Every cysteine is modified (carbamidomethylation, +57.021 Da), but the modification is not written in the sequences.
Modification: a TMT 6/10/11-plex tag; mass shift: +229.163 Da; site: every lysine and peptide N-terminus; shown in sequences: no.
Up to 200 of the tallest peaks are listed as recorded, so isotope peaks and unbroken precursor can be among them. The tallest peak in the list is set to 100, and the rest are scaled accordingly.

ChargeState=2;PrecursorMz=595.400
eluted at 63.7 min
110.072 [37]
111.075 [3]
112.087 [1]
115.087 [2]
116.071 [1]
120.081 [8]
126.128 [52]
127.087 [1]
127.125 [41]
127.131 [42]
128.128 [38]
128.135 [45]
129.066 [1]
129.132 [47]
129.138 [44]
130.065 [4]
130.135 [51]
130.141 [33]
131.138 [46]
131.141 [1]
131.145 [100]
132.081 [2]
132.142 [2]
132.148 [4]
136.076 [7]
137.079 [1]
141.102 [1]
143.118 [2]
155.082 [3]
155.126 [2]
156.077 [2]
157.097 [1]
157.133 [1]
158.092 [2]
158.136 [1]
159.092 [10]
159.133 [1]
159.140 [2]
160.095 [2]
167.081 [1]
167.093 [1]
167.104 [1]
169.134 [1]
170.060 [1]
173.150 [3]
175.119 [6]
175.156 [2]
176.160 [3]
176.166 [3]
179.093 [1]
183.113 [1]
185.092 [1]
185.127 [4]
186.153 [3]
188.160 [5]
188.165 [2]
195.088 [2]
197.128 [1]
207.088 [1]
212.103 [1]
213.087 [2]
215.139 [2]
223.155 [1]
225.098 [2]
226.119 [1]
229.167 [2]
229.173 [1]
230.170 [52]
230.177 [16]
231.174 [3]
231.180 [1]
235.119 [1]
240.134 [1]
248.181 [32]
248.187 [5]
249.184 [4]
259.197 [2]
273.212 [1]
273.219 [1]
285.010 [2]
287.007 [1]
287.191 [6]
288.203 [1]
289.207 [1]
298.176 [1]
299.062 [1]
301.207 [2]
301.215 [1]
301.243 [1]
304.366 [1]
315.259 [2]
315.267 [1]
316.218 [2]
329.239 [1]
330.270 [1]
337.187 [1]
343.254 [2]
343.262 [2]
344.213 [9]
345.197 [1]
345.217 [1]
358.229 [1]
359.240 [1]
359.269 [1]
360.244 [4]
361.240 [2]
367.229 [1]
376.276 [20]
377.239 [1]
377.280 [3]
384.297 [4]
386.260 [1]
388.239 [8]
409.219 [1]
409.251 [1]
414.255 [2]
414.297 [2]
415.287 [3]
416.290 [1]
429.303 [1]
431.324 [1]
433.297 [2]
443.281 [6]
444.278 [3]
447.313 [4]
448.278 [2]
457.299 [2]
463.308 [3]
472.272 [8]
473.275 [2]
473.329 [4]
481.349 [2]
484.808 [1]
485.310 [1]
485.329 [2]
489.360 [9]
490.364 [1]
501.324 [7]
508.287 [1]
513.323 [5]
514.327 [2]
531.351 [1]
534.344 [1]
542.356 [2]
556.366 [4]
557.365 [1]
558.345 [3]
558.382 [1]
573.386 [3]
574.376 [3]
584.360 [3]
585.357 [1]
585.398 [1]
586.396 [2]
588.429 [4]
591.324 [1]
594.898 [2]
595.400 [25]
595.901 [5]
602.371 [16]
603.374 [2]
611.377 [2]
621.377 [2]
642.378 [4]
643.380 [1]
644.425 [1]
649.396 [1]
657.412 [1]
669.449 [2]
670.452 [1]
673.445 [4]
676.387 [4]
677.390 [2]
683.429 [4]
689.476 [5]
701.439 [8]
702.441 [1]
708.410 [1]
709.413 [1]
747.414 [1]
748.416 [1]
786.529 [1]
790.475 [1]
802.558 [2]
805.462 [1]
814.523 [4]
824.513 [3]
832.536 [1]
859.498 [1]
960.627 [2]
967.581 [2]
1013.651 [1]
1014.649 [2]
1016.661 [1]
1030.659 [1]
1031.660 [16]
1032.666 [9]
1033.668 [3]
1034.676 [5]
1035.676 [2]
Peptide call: GTLTVLK
Assignment confidence: high
Chemical formula: C49[13C]8H102N10[15N]2O14 | Monoisotopic mass: 1188.7848 Da | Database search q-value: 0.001 | Protein: LIM domain and actin-binding protein 1 (LIMA1, Q9UHB6) | Location: 67-73 | Taxon: Homo sapiens | Order taken from the database: none
Annotated peaks: reporter ion = 126.128 | reporter ion = 127.125 | reporter ion = 127.131 | reporter ion = 128.128 | reporter ion = 128.135 | reporter ion = 129.132 | reporter ion = 129.138 | reporter ion = 130.135 | reporter ion = 130.141 | reporter ion = 131.138 | reporter ion = 131.141 | reporter ion = 131.145 | reporter ion M+1 = 132.148 | tag ion = 230.170 | tag ion M+1 = 231.174 | a1 = 259.197 | b1 = 287.191 | a2 = 360.244 | y1 = 376.276 | y1 M+1 = 377.280 | b2 = 388.239 | a3 = 473.329 | y2 = 489.360 | y2 M+1 = 490.364 | b3 = 501.324 | a4 = 574.376 | b4-18 = 584.360 | precursor-18(2+) = 586.396 | y3 = 588.429 | precursor(2+) = 595.400 | precursor(2+) M+1 = 595.901 | b4 = 602.371 | b4 M+1 = 603.374 | a5 = 673.445 | b5-18 = 683.429 | y4 = 689.476 | b5 = 701.439 | b5 M+1 = 702.441 | a6 = 786.529 | y5 = 802.558 | b6 = 814.523

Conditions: This sample is of Homo sapiens origin. Sample conditions: run type: fraction series; material: cells; fraction: 8. Peptides were produced with trypsin as the protease. These are HCD spectra acquired on Q Exactive HF.